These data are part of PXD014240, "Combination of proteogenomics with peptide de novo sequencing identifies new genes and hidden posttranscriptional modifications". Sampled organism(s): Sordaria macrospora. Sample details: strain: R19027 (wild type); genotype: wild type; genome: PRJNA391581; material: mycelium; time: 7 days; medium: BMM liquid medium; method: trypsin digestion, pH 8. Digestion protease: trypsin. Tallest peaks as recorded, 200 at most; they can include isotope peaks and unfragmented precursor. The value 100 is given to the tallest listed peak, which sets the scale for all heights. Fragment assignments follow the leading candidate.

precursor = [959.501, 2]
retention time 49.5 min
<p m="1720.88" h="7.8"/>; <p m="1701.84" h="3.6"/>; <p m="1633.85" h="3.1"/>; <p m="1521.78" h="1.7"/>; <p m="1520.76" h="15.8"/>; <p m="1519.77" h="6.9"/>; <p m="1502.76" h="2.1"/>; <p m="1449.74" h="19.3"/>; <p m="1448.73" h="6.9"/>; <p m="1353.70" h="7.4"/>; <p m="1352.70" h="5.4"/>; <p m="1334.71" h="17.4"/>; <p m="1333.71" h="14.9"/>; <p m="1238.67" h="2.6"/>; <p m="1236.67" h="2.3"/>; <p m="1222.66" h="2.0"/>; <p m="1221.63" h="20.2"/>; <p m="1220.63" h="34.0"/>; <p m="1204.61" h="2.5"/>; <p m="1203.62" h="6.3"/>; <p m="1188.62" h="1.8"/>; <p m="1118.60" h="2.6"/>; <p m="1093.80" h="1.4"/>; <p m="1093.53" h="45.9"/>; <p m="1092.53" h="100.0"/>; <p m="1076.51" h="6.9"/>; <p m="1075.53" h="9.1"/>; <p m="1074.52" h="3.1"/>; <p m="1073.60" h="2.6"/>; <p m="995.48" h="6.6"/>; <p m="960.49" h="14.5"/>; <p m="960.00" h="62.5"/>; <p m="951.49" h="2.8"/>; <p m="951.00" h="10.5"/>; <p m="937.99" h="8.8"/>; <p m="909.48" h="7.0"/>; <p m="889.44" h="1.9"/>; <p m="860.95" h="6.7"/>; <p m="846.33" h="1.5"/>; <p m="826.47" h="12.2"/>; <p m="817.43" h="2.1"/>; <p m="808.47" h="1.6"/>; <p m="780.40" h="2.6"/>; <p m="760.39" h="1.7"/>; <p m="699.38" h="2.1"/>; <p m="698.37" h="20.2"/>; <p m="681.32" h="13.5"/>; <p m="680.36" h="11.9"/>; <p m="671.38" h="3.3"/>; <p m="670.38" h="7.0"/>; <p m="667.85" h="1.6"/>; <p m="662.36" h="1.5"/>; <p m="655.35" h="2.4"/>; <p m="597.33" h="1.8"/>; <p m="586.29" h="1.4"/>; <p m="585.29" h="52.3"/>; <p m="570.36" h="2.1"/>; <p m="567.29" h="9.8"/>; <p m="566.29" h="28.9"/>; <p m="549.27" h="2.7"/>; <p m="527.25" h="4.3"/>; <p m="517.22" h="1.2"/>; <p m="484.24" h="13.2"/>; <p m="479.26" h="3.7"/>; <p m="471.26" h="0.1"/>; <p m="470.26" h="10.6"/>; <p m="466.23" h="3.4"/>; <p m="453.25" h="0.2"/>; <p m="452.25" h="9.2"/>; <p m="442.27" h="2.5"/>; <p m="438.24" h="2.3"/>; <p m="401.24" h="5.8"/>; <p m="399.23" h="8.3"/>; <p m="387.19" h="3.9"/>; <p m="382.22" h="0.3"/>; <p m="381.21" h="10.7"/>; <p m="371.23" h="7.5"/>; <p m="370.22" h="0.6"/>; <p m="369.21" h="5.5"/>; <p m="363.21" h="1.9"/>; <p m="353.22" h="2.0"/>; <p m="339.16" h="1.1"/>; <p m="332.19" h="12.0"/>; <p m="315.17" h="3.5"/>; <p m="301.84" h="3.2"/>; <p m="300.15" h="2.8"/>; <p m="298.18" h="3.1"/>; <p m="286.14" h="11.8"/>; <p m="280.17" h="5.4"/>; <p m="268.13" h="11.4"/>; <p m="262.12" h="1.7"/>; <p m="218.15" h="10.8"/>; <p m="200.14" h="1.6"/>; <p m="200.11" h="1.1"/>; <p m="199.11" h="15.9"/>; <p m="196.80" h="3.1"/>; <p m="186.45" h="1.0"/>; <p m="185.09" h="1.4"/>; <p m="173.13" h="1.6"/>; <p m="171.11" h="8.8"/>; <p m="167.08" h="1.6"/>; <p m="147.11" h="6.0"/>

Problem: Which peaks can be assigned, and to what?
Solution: 1092.53 y10, 585.29 b6, 1093.53 y10 13C, 1220.63 y11, 566.29 y5, 1221.63 y11 13C, 698.37 b7, 1334.71 b13-H2O, 199.11 b2, 1333.71 y12, 681.32 y6, 484.24 internal PSLAD, 826.47 b8, 332.19 y3, 680.36 b7-H2O, 286.14 b3, 268.13 b3-H2O, 218.15 y2, 381.21 b4-H2O, 470.26 b5, 951.00 prec-NH3^2, 452.25 b5-H2O, 171.11 a2, 399.23 b4, 371.23 a4, 1353.70 b13 13C, 670.38 a7, 1519.77 y14, 1448.73 y13, 995.48 y9, 1203.62 y11-NH3, 147.11 y1, 369.21 internal PSLA, 280.17 internal PSL-H2O, 1352.70 b13, 527.25 internal PNTVD, 387.19 internal SLAD, 479.26 y4, 315.17 y3-NH3, 671.38 a7 13C, 298.18 internal PSL, 1074.52 y10-H2O, 300.15 internal LAD, 549.27 y5-NH3, 780.40 y7, 442.27 a5, 699.38 b7 13C, 1502.76 y14-NH3, 597.33 internal PSLADI, 760.39 y14^2, 808.47 b8-H2O, 167.08 internal PS-H2O, 200.14 y2-H2O, 667.85 b13-H2O^2, 586.29 b6 13C, 185.09 internal PS, 200.11 b2 13C, 370.22 internal PSLA 13C, 382.22 b4-H2O 13C, 453.25 b5-H2O 13C, 471.26 b5 13C

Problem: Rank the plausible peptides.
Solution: TPSLADIKPNTVDSFNAK [firm]

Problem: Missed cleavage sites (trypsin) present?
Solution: Missed sites: 0.

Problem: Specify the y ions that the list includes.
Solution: y1, y2, y3, y4, y5, y6, y7, y9, y10, y11, y12, y13 and y14.

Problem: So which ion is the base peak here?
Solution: m/z: 1092.53 | Ion: y10 | Description: the last 10 residues (PNTVDSFNAK), charge 1+

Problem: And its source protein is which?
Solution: NIPSNAP domain-containing protein (SMACR_09107, A0A8S8ZKG7), residues 34 to 51.